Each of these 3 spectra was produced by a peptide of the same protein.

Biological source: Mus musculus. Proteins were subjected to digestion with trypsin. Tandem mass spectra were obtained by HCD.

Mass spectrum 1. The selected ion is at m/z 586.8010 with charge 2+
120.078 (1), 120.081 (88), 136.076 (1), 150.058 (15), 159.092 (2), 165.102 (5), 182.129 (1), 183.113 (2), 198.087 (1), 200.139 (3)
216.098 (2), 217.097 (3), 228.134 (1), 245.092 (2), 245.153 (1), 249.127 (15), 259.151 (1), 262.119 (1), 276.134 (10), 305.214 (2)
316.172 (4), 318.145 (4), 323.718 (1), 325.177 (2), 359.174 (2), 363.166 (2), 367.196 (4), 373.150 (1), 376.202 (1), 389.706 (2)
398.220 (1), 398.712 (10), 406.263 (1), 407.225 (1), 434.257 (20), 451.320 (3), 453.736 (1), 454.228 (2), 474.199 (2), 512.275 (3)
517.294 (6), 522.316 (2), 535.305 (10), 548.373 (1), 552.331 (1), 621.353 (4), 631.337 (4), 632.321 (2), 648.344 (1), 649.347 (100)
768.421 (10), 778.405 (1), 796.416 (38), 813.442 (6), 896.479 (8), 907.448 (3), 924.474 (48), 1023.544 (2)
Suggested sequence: (+304.21)-ETNFQVM
Posterior probability: 99%
Labelled peaks:
120.081: F immonium
150.058: y(1)
198.087: int TN-H2O
200.139: int QV-CO
216.098: int TN
228.134: int QV
249.127: y(2)
262.119: int NF
276.134: int FQ
305.214: cleaved tag
359.174: y(3)-H2O
363.166: int TNF
406.263: a(1)
434.257: b(1)
517.294: b(2)-H2O
535.305: b(2)
621.353: a(3)
631.337: b(3)-H2O
632.321: b(3)-NH3
649.347: b(3)
768.421: a(4)
778.405: b(4)-H2O
796.416: b(4)
896.479: a(5)
907.448: b(5)-NH3
924.474: b(5)
1023.544: b(6)

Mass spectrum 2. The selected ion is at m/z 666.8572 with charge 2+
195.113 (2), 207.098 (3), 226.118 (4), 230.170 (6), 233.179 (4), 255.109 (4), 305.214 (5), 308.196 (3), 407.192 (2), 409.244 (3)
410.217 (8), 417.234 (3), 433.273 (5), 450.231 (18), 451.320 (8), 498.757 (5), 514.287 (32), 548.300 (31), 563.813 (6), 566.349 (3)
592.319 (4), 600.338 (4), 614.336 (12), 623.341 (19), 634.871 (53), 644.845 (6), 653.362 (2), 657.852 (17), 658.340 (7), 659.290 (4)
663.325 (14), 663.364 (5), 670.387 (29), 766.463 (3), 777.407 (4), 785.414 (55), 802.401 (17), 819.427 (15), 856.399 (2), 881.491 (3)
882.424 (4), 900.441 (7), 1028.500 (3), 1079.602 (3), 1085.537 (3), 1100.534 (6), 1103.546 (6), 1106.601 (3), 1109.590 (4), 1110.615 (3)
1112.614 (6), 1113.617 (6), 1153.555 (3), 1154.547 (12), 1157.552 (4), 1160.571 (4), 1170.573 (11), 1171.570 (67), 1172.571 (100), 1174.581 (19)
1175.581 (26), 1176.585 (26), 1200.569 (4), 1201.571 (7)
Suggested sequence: (+304.21)-QDDRPPLTS
Posterior probability: 99%
Labelled peaks:
207.098: y(2)
305.214: cleaved tag
308.196: int PPL
409.244: int PPLT
410.217: b(4)^2
417.234: y(4)
433.273: b(1)
450.231: b(5)-NH3^2
498.757: b(6)-NH3^2
514.287: y(5)
548.300: b(2)
563.813: b(7)^2
614.336: b(8)^2
653.362: y(6)-NH3
657.852: precursor-H2O^2
658.340: precursor-NH3^2
663.325: b(3)
670.387: y(6)
785.414: y(7)
802.401: b(4)-NH3
819.427: b(4)
882.424: y(8)-H2O
900.441: y(8)
1109.590: b(7)-NH3

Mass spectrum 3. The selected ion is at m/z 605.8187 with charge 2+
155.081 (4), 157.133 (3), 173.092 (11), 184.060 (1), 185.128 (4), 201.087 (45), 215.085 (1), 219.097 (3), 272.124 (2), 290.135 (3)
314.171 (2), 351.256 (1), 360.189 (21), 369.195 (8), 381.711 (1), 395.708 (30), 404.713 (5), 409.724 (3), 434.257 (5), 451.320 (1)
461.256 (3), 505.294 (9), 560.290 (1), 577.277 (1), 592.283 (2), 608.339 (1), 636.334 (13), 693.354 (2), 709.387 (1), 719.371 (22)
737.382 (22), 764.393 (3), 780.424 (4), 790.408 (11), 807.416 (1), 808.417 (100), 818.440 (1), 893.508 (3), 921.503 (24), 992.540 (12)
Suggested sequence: (+304.21)-EAMTAIAEA
Posterior probability: 99%
Labelled peaks:
155.081: int TA-H2O
157.133: int AI-CO
173.092: int TA
185.128: int AI
201.087: y(2)-H2O
219.097: y(2)
272.124: y(3)-H2O
290.135: y(3)
314.171: int IAE
434.257: b(1)
505.294: b(2)
608.339: a(3)
636.334: b(3)
709.387: a(4)
719.371: b(4)-H2O
737.382: b(4)
780.424: a(5)
790.408: b(5)-H2O
808.417: b(5)
893.508: a(6)
921.503: b(6)
992.540: b(7)

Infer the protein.
Cytoskeleton-associated protein 5 (Ckap5, A2AGT5).